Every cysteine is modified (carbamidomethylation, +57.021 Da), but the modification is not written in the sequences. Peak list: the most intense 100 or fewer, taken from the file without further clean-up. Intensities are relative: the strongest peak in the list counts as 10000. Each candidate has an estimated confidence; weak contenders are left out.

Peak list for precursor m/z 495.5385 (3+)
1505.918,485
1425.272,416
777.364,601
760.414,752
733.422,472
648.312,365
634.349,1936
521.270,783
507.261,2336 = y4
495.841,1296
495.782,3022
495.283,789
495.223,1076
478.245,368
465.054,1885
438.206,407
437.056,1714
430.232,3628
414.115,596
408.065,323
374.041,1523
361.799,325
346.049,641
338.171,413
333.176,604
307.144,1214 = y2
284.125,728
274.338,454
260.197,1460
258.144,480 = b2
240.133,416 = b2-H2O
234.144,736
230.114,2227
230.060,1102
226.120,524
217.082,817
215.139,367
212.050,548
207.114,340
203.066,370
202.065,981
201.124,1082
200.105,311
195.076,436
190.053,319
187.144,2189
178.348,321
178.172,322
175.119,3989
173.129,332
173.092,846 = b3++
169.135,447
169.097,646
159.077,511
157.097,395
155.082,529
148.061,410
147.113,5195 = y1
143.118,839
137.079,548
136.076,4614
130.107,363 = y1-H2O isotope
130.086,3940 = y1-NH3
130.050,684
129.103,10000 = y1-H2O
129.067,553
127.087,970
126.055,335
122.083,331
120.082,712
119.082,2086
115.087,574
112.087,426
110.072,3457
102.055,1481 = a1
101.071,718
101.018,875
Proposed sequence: EKSDNDECISCK
Certainty: 90%
PTMs: only the fixed ones; Molecular formula: C56H93N17O26S2; Calculated mass: 1483.5919 Da; Precursor mass error: +1.2 ppm; Explained intensity: 29%; Bond coverage: 5 of 11; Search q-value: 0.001; Species: Arabidopsis thaliana; Measured neutral mass: 1483.594 Da

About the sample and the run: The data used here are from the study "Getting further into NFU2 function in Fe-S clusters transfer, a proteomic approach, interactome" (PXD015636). Species: Arabidopsis thaliana. Sample details: material: aerial tissues of seedlings; time: 2 weeks old; extract: anti-GFP co-immunoprecipitation after formaldehyde crosslinking. The protein sample was treated with trypsin for digestion. Which instrument? Q Exactive. Peaks come from MaxQuant's processed lists, in which most multiply charged fragments are given as 1+.